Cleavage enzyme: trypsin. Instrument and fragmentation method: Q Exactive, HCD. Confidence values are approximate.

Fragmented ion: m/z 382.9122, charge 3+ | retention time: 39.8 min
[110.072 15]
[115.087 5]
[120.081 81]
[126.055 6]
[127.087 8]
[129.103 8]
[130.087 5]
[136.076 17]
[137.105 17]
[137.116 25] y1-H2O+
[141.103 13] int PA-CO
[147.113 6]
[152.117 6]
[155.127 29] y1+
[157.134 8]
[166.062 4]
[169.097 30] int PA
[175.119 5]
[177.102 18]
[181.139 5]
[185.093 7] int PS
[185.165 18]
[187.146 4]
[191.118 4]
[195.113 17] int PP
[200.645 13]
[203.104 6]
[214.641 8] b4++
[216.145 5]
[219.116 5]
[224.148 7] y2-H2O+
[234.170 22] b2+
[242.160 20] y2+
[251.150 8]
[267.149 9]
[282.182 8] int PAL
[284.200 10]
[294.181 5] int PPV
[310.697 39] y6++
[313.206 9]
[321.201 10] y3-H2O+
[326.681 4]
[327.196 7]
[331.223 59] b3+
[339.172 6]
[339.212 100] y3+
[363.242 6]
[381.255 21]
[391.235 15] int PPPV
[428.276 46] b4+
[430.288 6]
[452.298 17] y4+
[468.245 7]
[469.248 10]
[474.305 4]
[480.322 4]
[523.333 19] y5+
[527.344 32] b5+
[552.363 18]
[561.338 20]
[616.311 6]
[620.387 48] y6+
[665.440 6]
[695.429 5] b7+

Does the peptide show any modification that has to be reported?
The answer is yes: a heavy SILAC label on K1 and a heavy SILAC label on K11.

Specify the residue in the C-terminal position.
Lysine, K.

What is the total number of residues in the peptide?
Its length is 11 residues.

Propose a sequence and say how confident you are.
* K(+8.01)PPPVPALPSK(+8.01) (99%)

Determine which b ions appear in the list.
b2, b3, b4, b5 and b7.

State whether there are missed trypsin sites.
No missed sites.